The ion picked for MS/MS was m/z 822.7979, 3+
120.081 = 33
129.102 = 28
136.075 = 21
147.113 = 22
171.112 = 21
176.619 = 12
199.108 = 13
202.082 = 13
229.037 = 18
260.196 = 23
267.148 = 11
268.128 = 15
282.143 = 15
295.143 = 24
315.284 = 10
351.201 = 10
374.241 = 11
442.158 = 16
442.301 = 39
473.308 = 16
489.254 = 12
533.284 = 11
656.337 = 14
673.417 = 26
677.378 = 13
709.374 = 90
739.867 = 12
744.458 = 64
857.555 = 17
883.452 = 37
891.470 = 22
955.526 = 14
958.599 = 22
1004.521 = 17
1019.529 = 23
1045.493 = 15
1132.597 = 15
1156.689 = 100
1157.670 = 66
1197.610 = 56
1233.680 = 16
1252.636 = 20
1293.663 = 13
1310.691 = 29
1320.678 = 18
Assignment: KLSIPDNDLSNLPTTIASLVNLK (prob. 99%)
PTMs: none | Formula: C109H188N28O36 | Intensity explained: 50% | Backbone bonds with an ion: 11 of 22 | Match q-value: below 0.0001 | Residues the ladder does not order: K1-I4, P5-D8, L9-N11, P13-T14, T15-I16, S18-L19
Fragment assignments:
y11	1156.689
y7	744.458
b11	1197.610
b4	442.301
b8	883.452
b12	1310.691
y1-H2O	129.102
y6	673.417
y2	260.196
y1	147.113
y9	958.599
PT-CO internal	171.112
y4	473.308
PDND internal	442.158
PT internal	199.108
b12-NH3	1293.663
SN internal	202.082
y3	374.241
b10-H2O++	533.284

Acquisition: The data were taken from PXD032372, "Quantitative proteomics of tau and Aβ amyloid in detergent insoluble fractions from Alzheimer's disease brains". Sample species: Homo sapiens. Sample conditions: material: frontal cortex; clinical group: Alzheimer's disease. Digestion of the proteins employed trypsin. Instrument used: Orbitrap Eclipse. Fragmentation used: HCD.